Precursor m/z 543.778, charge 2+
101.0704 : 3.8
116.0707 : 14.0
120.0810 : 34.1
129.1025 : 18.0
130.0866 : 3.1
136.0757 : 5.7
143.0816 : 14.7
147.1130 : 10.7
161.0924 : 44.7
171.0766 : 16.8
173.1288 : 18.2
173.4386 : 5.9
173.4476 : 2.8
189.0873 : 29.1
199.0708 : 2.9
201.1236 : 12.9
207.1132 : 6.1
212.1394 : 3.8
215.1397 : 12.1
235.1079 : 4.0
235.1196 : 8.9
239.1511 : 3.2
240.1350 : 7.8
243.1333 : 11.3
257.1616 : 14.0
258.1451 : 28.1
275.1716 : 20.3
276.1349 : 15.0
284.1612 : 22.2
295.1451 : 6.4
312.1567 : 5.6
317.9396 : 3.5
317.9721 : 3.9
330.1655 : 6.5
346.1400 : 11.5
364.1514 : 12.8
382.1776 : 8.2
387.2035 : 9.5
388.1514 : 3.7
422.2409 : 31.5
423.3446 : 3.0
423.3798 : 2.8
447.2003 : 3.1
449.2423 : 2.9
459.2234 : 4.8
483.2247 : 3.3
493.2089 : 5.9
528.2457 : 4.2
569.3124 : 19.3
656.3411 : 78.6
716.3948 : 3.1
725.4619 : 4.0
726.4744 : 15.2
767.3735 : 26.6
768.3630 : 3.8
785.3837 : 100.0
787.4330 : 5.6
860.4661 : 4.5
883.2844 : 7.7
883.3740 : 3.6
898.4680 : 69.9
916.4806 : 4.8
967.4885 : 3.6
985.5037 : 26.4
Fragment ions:
  147.1130 y1
  275.1716 y2
  422.2409 y3
  569.3124 y4
  656.3411 y5
  785.3837 y6
  898.4680 y7
  985.5037 y8
  189.0873 b2
  129.1025 y1-H2O
  130.0866 y1-NH3
  257.1616 y2-H2O
  258.1451 y2-NH3
  767.3735 y6-H2O
  768.3630 y6-NH3
  967.4885 y8-H2O
  171.0766 b2-H2O
  284.1612 b3-H2O
  161.0924 a2
  173.1288 int. SL-CO
  201.1236 int. SL
  207.1132 int. SF-CO
  215.1397 int. LE-CO
  235.1079 int. SF
  243.1333 int. LE
  276.1349 int. FQ
  295.1451 int. FF
  312.1567 int. SLE-H2O
  330.1655 int. SLE
  346.1400 int. ESF-H2O
  364.1514 int. ESF
  382.1776 int. SFF
  101.0704 immonium Q
  120.0810 immonium F
First choice: TSLESFFQK
Match confidence: very strong, 99%
Modified residues: none; Bond coverage: 8 of 8; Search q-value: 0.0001; Organism: Homo sapiens; Neutral mass: 1085.541 Da

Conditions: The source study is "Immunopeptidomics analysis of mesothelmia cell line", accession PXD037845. Organism: Homo sapiens. Was there a digestion step? No, the peptides were measured without protease treatment. Data were collected on Orbitrap Fusion.